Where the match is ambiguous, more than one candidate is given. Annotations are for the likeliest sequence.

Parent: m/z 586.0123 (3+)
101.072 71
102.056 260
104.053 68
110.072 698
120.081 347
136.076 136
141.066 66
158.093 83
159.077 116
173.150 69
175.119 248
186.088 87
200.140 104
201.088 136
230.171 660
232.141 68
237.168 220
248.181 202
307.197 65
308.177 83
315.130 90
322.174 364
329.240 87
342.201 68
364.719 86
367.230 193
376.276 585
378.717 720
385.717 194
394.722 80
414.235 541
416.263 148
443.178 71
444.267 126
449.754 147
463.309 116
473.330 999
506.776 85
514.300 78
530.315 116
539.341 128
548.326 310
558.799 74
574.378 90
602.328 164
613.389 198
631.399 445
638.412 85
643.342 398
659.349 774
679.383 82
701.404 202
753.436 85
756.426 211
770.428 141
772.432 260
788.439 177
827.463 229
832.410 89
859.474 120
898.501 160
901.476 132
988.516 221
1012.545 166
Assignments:
- 376.276: y1+ +K(+229.16)
- 473.330: y2+ +P
- 237.168: y2++
- 574.378: y3+ +T
- 631.399: y4+ +G
- 367.230: b1+ +(+229.16)-H
- 514.300: b2+ +F
- 643.342: b3+ +E
- 322.174: b3++
- 756.426: b4+ +L
- 378.717: b4++
- 827.463: b5+ +A
- 414.235: b5++
- 898.501: b6+ +A
- 449.754: b6++
- 1012.545: b7+ +N
- 506.776: b7++
- 613.389: y4-H2O+
- 307.197: y4-H2O++
- 141.066: internal GT-H2O
- 158.093: internal AN-CO
- 159.077: internal GT
- 186.088: internal AN
- 102.056: immonium E
- 110.072: immonium H
- 120.081: immonium F
- 230.171: whole tag
Best hit: (+229.16)-HFELAANIGTPK(+229.16) - high
Elemental formula: C75[13C]8H132N18[15N]2O21; Monoisotopic mass: 1755.0085 Da; Precursor mass error: +3.7 ppm; Share of listed intensity explained: 60%; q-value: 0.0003; Neutral mass: 1755.015 Da; Order not shown by the fragments: none

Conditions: Protein digestion was performed with trypsin. Acquired on Q Exactive with HCD.